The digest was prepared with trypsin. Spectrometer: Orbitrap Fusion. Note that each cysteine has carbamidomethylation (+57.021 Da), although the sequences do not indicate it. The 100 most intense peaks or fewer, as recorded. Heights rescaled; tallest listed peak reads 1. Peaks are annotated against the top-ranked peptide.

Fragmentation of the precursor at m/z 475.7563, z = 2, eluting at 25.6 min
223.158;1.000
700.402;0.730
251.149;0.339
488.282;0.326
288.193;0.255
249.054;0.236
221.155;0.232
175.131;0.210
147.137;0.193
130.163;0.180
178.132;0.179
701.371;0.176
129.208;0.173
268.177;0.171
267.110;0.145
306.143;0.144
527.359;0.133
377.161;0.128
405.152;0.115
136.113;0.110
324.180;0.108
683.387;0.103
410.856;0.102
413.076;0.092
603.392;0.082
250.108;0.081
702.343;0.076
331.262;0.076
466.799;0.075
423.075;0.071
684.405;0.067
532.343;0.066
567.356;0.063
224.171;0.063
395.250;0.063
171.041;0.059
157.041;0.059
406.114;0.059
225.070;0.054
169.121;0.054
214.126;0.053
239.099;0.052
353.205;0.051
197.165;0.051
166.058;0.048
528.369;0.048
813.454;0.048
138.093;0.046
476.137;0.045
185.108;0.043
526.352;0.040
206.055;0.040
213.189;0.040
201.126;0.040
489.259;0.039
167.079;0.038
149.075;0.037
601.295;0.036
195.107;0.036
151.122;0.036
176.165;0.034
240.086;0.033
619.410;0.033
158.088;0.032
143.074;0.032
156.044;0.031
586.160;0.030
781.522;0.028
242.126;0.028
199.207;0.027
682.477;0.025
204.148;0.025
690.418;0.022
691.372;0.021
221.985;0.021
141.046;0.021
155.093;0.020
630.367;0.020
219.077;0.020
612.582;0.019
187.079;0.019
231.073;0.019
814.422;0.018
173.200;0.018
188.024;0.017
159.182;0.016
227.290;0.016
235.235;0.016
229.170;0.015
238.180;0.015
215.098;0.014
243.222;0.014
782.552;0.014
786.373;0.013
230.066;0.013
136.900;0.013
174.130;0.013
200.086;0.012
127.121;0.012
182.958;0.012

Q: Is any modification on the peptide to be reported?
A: None.

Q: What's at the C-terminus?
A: Arginine (R)

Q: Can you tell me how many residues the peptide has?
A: The peptide is 8 residues long.

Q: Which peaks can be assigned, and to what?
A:
mz,ion
288.193,y2 +LR
488.282,y4 +AE
813.454,y7 +IPD
251.149,b2 +HI
158.088,y1-17
223.158,a2

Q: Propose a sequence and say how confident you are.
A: {"HIPDAELR": "99%"}

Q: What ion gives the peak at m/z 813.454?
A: m/z 813.454 is y7: the last 7 residues (IPDAELR), charge 1+.

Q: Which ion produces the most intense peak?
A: Peak m/z 223.158 -> a2: the first 2 residues (HI), charge 1+, minus CO.